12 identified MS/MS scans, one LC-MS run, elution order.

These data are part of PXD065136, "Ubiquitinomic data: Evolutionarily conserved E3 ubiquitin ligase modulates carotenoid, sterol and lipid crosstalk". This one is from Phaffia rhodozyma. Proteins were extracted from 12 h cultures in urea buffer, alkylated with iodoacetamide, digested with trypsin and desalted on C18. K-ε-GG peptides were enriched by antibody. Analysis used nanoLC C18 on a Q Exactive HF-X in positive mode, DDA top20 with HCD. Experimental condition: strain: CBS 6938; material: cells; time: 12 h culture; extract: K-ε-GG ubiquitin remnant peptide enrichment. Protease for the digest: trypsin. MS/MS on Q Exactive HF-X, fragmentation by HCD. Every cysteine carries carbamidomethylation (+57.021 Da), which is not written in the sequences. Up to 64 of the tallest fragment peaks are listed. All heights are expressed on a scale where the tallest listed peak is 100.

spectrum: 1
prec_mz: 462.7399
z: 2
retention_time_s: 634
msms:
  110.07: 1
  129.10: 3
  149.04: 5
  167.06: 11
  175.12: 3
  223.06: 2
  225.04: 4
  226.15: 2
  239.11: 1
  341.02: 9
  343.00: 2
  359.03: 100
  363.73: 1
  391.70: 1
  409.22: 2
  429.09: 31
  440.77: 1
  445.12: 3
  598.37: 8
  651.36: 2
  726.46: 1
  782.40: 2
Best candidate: AAMK[GG]AYR
Est. probability: 90%
Calculated monoisotopic mass: 923.4647 Da | Cleavages seen: 4 of 6 | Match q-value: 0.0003 | Species: Phaffia rhodozyma | Precursor neutral mass: 923.465 Da
Peaks accounted for:
y1	175.12
y5++	391.70
y3	409.22
y4	651.36
y5	782.40

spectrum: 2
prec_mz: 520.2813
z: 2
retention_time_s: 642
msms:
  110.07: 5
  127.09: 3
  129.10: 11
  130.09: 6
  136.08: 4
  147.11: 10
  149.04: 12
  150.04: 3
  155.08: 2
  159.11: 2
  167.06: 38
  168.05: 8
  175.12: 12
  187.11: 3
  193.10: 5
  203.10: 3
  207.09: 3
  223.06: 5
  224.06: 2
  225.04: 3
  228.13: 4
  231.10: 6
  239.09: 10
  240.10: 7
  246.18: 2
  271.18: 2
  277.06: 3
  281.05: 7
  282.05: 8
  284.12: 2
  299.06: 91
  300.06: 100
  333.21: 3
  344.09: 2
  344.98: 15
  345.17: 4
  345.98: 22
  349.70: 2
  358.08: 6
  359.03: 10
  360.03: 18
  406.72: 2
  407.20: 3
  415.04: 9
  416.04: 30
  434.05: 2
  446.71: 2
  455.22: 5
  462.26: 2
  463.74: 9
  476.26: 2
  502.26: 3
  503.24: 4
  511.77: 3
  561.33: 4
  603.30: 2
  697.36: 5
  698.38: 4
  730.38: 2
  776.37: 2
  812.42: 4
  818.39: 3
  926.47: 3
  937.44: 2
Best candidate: INNHVESVK
Est. probability: 90%
Calculated monoisotopic mass: 1038.5458 Da | Cleavages seen: 8 of 8 | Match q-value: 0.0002 | Species: Phaffia rhodozyma | Precursor neutral mass: 1038.548 Da
Peaks accounted for:
immonium H	110.07
y1-H2O	129.10
y1-NH3	130.09
y1	147.11
b2	228.13
y2	246.18
y3	333.21
b6-H2O++	345.17
y6++	349.70
y7++	406.72
y8-NH3++	455.22
y4	462.26
y8++	463.74
p-NH3++	511.77
y5	561.33
y6	698.38
b7-H2O	776.37
y7	812.42
y8	926.47

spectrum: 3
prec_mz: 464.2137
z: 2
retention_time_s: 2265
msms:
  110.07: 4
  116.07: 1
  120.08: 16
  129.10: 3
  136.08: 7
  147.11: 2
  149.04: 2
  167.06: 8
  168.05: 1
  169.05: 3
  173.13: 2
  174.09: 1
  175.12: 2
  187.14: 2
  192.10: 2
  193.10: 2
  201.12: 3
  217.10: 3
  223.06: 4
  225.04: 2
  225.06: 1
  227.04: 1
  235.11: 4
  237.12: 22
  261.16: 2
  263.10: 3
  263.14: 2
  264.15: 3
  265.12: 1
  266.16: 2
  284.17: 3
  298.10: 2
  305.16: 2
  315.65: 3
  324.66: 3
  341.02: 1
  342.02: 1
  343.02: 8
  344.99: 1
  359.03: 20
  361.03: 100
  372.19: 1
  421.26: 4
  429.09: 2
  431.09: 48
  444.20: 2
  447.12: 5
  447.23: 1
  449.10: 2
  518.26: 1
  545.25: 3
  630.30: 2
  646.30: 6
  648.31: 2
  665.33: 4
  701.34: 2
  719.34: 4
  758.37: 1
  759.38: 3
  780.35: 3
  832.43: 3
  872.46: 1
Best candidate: FDFEQNK
Est. probability: 90%
Calculated monoisotopic mass: 926.4134 Da | Cleavages seen: 5 of 6 | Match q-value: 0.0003 | Species: Phaffia rhodozyma | Precursor neutral mass: 926.413 Da
Peaks accounted for:
immonium F	120.08
y1-H2O	129.10
y1	147.11
a2	235.11
y2	261.16
b2	263.10
y3-NH3	372.19
y4	518.26
y5	665.33
y6	780.35
Apparently also in the isolation window: TYPPHTNTALLTTCHK, 4+, precursor 464.48. Ions: b2 265.12, y2 284.17, y3 444.20, y4 545.25, y5 646.30, y6 759.38, y7 872.46

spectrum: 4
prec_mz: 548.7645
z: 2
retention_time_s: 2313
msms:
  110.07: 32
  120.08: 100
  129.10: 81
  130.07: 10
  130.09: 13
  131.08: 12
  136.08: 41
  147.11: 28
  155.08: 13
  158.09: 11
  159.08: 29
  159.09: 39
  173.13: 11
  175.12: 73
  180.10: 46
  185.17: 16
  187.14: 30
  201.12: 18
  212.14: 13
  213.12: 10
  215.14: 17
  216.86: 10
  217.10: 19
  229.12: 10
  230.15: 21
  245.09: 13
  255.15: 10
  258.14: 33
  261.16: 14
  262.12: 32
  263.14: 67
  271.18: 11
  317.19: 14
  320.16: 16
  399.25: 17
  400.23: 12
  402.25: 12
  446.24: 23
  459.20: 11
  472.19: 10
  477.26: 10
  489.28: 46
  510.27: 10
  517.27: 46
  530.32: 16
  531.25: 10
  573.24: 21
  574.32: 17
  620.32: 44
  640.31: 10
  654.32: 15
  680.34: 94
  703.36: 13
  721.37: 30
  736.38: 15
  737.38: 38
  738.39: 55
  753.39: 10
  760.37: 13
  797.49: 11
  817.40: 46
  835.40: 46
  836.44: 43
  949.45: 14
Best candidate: FNNTMSLNR
Est. probability: 99%
Calculated monoisotopic mass: 1095.5131 Da | Cleavages seen: 7 of 8 | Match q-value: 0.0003 | Species: Phaffia rhodozyma | Precursor neutral mass: 1095.514 Da
Peaks accounted for:
immonium F	120.08
y1-NH3	158.09
y1	175.12
b2-NH3	245.09
b2	262.12
y3	402.25
b4-H2O	459.20
y4	489.28
y5	620.32
y6-H2O	703.36
y6	721.37
y7-H2O	817.40
y7	835.40
y8	949.45

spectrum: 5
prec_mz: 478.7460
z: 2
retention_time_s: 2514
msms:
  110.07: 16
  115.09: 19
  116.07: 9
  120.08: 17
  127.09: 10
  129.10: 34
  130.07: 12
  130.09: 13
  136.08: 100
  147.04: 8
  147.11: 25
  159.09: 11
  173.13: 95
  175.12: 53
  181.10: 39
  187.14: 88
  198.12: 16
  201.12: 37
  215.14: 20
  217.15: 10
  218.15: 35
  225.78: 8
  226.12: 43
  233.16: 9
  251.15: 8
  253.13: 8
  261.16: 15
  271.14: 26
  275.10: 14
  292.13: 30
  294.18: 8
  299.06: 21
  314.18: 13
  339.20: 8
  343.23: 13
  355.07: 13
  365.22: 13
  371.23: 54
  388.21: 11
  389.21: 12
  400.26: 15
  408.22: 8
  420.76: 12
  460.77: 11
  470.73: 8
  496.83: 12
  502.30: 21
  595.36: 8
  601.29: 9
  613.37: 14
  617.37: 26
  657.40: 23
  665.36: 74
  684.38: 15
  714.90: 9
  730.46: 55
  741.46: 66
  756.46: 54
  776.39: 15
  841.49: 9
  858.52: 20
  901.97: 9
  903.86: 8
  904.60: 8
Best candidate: YQYLVDR
Est. probability: 98%
Calculated monoisotopic mass: 955.4763 Da | Cleavages seen: 4 of 6 | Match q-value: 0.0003 | Species: Phaffia rhodozyma | Precursor neutral mass: 955.477 Da
Peaks accounted for:
immonium Y	136.08
y1	175.12
b2-NH3	275.10
b2	292.13
y6-H2O++	388.21
y3	389.21
y4	502.30
y5	665.36
y6-NH3	776.39
Apparently also in the isolation window: TVVGSIGPVK, 2+, precursor 478.79. Ions: y1 147.11, b2 201.12, y3 343.23, y4 400.26, y7 657.40, y8 756.46

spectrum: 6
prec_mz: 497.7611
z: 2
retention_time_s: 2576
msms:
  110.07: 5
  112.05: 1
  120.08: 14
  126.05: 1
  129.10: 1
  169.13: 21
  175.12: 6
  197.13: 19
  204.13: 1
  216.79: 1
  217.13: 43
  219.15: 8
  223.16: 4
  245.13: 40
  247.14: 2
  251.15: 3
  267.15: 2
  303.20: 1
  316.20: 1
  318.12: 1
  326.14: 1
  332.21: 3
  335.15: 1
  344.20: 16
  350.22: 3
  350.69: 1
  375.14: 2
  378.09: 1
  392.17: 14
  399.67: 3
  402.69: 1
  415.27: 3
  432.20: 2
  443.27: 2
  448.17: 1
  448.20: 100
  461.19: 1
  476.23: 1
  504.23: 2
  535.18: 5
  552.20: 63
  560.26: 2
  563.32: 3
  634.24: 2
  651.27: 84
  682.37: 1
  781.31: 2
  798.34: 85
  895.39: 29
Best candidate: FFHPYVGK
Est. probability: 90%
Calculated monoisotopic mass: 993.5072 Da | Cleavages seen: 4 of 7 | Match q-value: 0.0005 | Species: Phaffia rhodozyma | Precursor neutral mass: 993.508 Da
Peaks accounted for:
immonium H	110.07
immonium F	120.08
y1-H2O	129.10
y2	204.13
a2	267.15
y3	303.20
y6++	350.69
b3	432.20
y5	563.32
Apparently also in the isolation window: VPFVCGCR, 2+, precursor 497.73. Ions: y1 175.12, b2 197.13, y2 335.15, b3 344.20, y3 392.17, b4 443.27, y4 552.20, y5 651.27, y6 798.34, y7 895.39

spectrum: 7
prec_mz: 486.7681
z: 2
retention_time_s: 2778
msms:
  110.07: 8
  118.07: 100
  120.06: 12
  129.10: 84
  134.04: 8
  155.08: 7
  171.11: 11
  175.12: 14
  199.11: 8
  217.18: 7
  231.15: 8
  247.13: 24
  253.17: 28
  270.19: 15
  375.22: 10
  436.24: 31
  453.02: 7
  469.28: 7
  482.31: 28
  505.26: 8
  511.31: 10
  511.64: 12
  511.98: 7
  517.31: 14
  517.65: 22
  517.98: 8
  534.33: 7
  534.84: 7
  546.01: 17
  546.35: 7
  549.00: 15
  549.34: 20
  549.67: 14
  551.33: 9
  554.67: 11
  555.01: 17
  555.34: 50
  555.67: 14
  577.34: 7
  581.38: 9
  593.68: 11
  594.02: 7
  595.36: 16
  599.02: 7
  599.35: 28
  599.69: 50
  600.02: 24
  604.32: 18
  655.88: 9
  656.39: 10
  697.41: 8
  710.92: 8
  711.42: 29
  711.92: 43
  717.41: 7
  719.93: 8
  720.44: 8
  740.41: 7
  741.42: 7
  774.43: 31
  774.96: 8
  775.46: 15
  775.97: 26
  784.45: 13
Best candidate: TPGLVCGIR
Est. probability: 90%
Calculated monoisotopic mass: 971.5222 Da | Cleavages seen: 6 of 8 | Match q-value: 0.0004 | Species: Phaffia rhodozyma | Precursor neutral mass: 971.522 Da
Peaks accounted for:
a2	171.11
y1	175.12
b2	199.11
y2-H2O	270.19
y8++	436.24
y4	505.26
y5	604.32
y6	717.41
y7	774.43

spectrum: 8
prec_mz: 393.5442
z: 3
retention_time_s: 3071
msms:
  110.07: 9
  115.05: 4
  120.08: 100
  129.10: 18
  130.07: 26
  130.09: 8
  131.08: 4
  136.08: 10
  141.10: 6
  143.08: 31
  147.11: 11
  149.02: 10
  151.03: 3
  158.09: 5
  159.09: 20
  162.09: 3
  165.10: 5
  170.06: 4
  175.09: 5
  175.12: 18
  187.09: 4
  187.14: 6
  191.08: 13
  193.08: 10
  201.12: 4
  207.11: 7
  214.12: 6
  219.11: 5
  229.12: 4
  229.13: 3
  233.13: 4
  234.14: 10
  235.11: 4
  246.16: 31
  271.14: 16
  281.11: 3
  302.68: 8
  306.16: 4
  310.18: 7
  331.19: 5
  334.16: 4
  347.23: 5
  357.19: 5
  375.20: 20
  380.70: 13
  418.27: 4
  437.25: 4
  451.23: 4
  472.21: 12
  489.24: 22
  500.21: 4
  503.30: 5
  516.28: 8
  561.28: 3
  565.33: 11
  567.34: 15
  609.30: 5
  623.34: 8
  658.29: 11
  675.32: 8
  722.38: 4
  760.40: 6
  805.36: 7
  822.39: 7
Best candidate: FSALHAEIYK
Est. probability: 99%
Calculated monoisotopic mass: 1177.6132 Da | Cleavages seen: 7 of 9 | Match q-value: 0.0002 | Species: Phaffia rhodozyma | Precursor neutral mass: 1177.611 Da
Peaks accounted for:
immonium H	110.07
immonium F	120.08
y1-H2O	129.10
y1-NH3	130.09
immonium Y	136.08
y1	147.11
a2	207.11
b2	235.11
y2	310.18
y6++	380.70
y7++	437.25
internal LHAE	451.23
y9++	516.28
y5	623.34
y6	760.40

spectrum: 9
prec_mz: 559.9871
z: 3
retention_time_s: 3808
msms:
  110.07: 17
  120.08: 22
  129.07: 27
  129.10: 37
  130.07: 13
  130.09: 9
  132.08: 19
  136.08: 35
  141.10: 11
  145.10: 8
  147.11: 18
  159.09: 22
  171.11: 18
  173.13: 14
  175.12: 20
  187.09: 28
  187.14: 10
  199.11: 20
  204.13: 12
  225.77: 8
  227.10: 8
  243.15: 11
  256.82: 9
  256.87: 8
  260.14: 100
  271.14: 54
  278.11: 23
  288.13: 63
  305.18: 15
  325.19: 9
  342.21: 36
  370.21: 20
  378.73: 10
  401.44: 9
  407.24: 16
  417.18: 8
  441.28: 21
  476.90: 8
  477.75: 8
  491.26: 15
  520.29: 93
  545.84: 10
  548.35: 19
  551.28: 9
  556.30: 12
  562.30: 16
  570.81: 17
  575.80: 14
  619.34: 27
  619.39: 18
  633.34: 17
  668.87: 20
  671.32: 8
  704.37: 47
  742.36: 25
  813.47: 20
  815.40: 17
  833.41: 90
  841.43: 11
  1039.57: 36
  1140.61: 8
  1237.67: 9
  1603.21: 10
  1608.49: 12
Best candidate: VK[GG]VPTPEGHAFILR
Est. probability: 99%
Calculated monoisotopic mass: 1676.9362 Da | Cleavages seen: 9 of 13 | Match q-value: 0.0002 | Species: Phaffia rhodozyma | Precursor neutral mass: 1676.939 Da
Peaks accounted for:
immonium H	110.07
immonium F	120.08
y1	175.12
b2-NH3	325.19
b2	342.21
y6++	378.73
y7++	407.24
b3	441.28
y9++	520.29
y4	548.35
y10-NH3++	562.30
y10++	570.81
y11++	619.34
y5	619.39
y12++	668.87
y7	813.47
y9	1039.57
y10	1140.61
y11	1237.67
Apparently also in the isolation window: TWEAAAWTGK, 2+, precursor 560.78. Ions: y1 147.11, y2 204.13, b2 288.13, y3 305.18, b3 417.18, y4 491.26, y6 633.34, y7 704.37, y8 833.41

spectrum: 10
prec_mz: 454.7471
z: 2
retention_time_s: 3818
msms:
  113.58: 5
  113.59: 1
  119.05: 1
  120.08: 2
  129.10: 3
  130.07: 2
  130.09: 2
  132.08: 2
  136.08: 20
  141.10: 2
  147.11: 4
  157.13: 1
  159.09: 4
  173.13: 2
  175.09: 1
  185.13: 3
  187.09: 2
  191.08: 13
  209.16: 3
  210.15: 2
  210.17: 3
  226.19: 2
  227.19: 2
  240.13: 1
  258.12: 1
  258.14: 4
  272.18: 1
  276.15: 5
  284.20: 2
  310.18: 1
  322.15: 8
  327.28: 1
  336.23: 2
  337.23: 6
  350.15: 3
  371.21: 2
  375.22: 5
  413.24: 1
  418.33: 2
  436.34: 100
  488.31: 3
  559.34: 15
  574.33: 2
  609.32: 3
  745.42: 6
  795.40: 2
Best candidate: YWALVEK
Est. probability: 99%
Calculated monoisotopic mass: 907.4804 Da | Cleavages seen: 6 of 6 | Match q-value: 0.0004 | Species: Phaffia rhodozyma | Precursor neutral mass: 907.480 Da
Peaks accounted for:
y1-H2O	129.10
y1-NH3	130.09
immonium Y	136.08
y1	147.11
immonium W	159.09
y2-H2O	258.14
y2	276.15
internal ALV	284.20
a2	322.15
b2	350.15
internal WAL	371.21
y3	375.22
internal ALVE	413.24
y4	488.31
y5	559.34
y6	745.42

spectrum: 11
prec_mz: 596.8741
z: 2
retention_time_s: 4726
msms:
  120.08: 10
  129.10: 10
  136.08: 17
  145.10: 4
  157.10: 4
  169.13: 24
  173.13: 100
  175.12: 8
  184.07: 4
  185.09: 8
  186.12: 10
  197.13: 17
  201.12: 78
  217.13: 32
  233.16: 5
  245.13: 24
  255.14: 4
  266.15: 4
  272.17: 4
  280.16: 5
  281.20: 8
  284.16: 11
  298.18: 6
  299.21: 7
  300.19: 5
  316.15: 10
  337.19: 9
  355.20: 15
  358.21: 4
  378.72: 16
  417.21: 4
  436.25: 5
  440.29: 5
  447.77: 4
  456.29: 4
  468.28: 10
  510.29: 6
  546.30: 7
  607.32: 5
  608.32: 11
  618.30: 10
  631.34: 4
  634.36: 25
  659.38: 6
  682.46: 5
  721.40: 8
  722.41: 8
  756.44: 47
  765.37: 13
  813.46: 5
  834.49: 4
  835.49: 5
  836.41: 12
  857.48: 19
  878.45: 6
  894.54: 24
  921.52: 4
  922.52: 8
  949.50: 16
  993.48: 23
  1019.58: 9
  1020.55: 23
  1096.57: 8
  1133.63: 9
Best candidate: GKLPDILPLAR
Est. probability: 90%
Calculated monoisotopic mass: 1191.7339 Da | Cleavages seen: 5 of 10 | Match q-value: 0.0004 | Species: Phaffia rhodozyma | Precursor neutral mass: 1191.734 Da
Peaks accounted for:
y1	175.12
b2	186.12
b3-H2O	281.20
b3	299.21
y8++	447.77
y4	456.29
y6	682.46
y8	894.54
Apparently also in the isolation window: TVDLFTMNPR, 2+, precursor 597.30. Ions: b2 201.12, b3 316.15, y5 618.30, y6 765.37, y7 878.45, y8 993.48

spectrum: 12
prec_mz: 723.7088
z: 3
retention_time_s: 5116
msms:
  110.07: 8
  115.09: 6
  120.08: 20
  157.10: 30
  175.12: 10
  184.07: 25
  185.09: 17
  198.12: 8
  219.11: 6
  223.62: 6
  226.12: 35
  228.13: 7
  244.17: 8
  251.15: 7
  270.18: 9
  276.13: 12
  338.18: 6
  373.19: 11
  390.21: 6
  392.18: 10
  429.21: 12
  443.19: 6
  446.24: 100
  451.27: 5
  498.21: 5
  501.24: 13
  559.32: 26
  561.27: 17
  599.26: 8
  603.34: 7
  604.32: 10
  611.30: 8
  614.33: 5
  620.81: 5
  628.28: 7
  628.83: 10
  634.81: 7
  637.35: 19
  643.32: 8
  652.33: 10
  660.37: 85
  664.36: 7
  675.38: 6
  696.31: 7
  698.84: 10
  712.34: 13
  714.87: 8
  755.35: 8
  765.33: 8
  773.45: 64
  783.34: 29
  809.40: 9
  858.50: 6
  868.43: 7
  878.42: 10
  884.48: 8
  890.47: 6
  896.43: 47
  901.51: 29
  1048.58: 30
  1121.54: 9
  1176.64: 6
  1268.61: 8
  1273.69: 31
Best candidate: SPTCSIHIPQFQLTIPSSR
Est. probability: 99%
Calculated monoisotopic mass: 2168.1048 Da | Cleavages seen: 11 of 18 | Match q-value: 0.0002 | Species: Phaffia rhodozyma | Precursor neutral mass: 2168.105 Da
Peaks accounted for:
immonium H	110.07
immonium F	120.08
a2	157.10
y1	175.12
b2	185.09
internal PQ-CO	198.12
y4++	223.62
internal PQ	226.12
internal IH	251.15
internal QF	276.13
internal SIH	338.18
internal PQF	373.19
b7++	392.18
y4-NH3	429.21
y4	446.24
internal SIHI	451.27
internal CSIH	498.21
internal PQFQ	501.24
y5	559.32
b10++	561.27
internal PQFQL	614.33
b6-H2O	628.28
y11-NH3++	628.83
b11++	634.81
y11++	637.35
y6	660.37
internal PTCSIH	696.31
b12++	698.84
a7	755.35
b7-H2O	765.33
y7	773.45
b7	783.34
a8	868.43
b8-H2O	878.42
y8-NH3	884.48
b8	896.43
y8	901.51
y9	1048.58
b10	1121.54
y10	1176.64
b11	1268.61
y11	1273.69